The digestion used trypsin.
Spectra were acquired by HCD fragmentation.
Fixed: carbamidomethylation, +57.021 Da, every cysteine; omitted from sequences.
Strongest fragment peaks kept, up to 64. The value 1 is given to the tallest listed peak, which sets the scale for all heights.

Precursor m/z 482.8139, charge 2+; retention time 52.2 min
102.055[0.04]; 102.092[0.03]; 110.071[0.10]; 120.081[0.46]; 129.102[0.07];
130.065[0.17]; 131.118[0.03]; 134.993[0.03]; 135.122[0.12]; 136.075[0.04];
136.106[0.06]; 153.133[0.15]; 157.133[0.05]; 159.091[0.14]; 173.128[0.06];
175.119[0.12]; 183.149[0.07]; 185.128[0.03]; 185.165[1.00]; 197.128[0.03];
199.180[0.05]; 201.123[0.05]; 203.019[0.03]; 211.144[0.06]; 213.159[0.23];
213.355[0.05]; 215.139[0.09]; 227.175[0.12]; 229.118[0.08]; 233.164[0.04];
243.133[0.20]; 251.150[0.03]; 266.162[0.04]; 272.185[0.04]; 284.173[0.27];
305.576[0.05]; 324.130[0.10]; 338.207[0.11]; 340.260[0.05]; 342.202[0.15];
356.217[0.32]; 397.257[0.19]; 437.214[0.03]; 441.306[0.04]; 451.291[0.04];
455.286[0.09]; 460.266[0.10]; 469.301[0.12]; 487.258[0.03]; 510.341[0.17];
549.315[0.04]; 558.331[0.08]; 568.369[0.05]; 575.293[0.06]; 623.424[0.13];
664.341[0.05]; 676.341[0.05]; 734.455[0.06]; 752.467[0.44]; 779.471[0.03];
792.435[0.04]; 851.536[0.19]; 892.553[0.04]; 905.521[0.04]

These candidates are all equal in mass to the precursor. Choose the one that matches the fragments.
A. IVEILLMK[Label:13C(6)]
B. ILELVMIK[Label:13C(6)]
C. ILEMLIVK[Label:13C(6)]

Candidate A.

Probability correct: 0.99
Assigned peaks: 102.055 is imm(E) | 135.122 is y1-H2O | 136.106 is y1-NH3 | 153.133 is y1 | 185.165 is a2 | 199.180 is int(IL-CO) | 201.123 is int(VE-CO) | 213.159 is b2 | 215.139 is int(EI-CO) | 227.175 is int(IL) | 229.118 is int(VE) | 243.133 is int(EI) | 266.162 is y2-H2O | 284.173 is y2 | 338.207 is int(EIL-H2O) | 340.260 is int(ILL) | 342.202 is b3 | 356.217 is int(EIL) | 397.257 is y3 | 455.286 is b4 | 469.301 is int(EILL) | 510.341 is y4 | 568.369 is b5 | 623.424 is y5 | 734.455 is y6-H2O | 752.467 is y6 | 851.536 is y7